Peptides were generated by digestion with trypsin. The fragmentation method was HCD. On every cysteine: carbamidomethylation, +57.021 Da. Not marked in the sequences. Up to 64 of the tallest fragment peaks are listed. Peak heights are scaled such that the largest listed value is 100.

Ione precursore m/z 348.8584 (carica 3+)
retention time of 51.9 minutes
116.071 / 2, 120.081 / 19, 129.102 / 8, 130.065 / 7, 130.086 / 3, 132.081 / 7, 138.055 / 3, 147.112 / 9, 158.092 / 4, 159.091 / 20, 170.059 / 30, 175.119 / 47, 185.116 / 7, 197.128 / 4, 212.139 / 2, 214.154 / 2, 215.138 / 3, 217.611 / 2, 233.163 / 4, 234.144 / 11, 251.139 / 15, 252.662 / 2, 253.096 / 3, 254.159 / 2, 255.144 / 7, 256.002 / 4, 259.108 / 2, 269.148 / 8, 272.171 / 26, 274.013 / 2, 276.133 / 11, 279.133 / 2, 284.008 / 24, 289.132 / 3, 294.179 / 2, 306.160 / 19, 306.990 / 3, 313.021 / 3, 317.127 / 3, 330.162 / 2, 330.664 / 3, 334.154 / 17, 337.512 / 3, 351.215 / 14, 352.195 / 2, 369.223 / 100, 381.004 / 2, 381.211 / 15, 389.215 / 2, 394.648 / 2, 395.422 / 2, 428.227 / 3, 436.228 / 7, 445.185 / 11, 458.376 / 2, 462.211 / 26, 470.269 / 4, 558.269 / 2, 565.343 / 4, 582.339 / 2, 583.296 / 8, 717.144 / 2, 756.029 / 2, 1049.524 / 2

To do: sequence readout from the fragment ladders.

The precursor at m/z 348.8584 with charge 3+ has a neutral mass of 1043.553 Da.

Start at 19.018 (water plus a proton) and follow the y series from the C-terminus:
y1 175.119: +156.101 = R
y2 272.171: +97.052 = P
y3 369.223: +97.052 = P
y4 470.269: +101.046 = T
Interval from the last y ion to the full peptide (MH+): 574.29 = an open gap

The b series goes from the N-terminus, and its starting value is a proton (1.007):
b2 334.154: +333.147 = a gap (could be F + W, in either order)
b3 462.211: +128.057 = Q

Joining the ladders at b 462.211 and y 470.269: 113.09 = L/I

Putting the steps together: (333.147 Da)QLTPPR. This is not a full sequence. Mass does not tell L from I, so L stands for either.

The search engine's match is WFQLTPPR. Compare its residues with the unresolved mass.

- WF: calculated 333.148, observed 333.147
Whole peptide: calculated 1043.555 Da, measured 1043.553.

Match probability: 99%
Explained peaks: y(1) 175.119, y(2) 272.171, y(3) 369.223, y(3)++ 185.116, y(4) 470.269, b(2) 334.154, b(3) 462.211, y(1)-NH3 158.092, y(2)-H2O 254.159, y(2)-NH3 255.144, y(3)-H2O 351.215, y(3)-NH3 352.195, y(5)-H2O 565.343, b(3)-NH3 445.185, b(4)-NH3 558.269, a(2) 306.160, int LT-H2O 197.128, int LT 215.138, int FQ 276.133, int FQL 389.215, imm(F) 120.081, imm(W) 159.091